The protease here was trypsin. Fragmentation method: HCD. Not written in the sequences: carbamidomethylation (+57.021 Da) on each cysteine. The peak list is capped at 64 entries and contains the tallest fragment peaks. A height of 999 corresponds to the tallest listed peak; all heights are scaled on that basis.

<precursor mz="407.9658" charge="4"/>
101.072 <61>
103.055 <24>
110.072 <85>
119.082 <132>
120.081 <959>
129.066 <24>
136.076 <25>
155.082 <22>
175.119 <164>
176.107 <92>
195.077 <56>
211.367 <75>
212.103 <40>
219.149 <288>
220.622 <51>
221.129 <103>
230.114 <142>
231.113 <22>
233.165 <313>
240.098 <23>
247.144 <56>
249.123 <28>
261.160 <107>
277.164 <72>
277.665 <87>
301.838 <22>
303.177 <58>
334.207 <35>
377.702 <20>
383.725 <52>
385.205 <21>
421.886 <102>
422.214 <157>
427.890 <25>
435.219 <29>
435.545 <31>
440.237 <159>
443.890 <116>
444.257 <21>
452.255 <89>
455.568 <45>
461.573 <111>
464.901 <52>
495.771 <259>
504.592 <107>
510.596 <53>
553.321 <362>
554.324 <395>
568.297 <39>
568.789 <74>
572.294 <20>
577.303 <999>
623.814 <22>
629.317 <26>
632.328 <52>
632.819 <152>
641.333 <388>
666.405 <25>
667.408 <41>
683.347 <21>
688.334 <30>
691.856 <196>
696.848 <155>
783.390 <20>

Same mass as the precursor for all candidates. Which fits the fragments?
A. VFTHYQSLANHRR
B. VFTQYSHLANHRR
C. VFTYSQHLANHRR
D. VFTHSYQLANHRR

B, peptide VFTQYSHLANHRR.

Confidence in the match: 99%
Explained peaks: imm Q (101.072), imm H (110.072), imm F (120.081), imm Y (136.076), y1 (175.119), internal-TQ-H2O (212.103), a2 (219.149), internal-FT-CO (221.129), internal-TQ (230.114), internal-FT-H2O (231.113), b2 (247.144), internal-FT (249.123), y7(3+) (301.838), y6(2+) (383.725), y9(3+) (385.205), y10(3+) (427.890), y7(2+) (452.255), y11(3+) (461.573), y8(2+) (495.771), y12(3+) (510.596), y9-H2O(2+) (568.297), y9-NH3(2+) (568.789), y9(2+) (577.303), y10-H2O(2+) (632.328), y10-NH3(2+) (632.819), y10(2+) (641.333), y11-NH3(2+) (683.347), y11(2+) (691.856)